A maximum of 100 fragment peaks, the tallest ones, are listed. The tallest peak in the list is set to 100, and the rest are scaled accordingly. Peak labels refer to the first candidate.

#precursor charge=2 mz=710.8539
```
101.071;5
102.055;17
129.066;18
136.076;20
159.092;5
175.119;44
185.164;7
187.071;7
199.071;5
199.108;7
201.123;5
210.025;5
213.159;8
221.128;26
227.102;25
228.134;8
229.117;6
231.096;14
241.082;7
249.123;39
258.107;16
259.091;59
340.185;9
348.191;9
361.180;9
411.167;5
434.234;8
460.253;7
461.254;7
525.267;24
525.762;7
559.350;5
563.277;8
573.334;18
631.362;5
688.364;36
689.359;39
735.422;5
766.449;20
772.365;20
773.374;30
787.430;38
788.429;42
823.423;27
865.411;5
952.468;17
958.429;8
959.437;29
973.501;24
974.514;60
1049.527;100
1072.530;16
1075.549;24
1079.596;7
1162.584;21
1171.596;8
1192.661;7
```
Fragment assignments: 175.119: y1, 434.234: y4, 563.277: y5, 823.423: y7, 952.468: y8, 1049.527: y9, 525.267: y9(2+), 259.091: b2, 241.082: b2-H2O, 102.055: a1, 231.096: a2, 340.185: int. EIP
Assignment: EEIPELFESATR 0.99
Modifications: none
Calculated monoisotopic mass: 1419.6882 Da
Error: +3.6 ppm
Bonds covered: 7 of 11
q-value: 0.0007
Source protein: Biotin-dependent acyl-coenzyme A carboxylase alpha3 subunit (RAM_04760, A0A9R0U6B7)
Likely also present: AGESTWVDIVADR/2 at m/z 709.85, with 129.066: b2, 258.107: b3, 361.180: y3, 460.253: y4, 573.334: y5, 688.364: y6, 787.430: y7, 959.437: b9, 973.501: y8

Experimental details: Taxonomy: Amycolatopsis mediterranei S699. Sample details: material: cells. The proteins were cleaved with trypsin. Spectrometer: Q Exactive.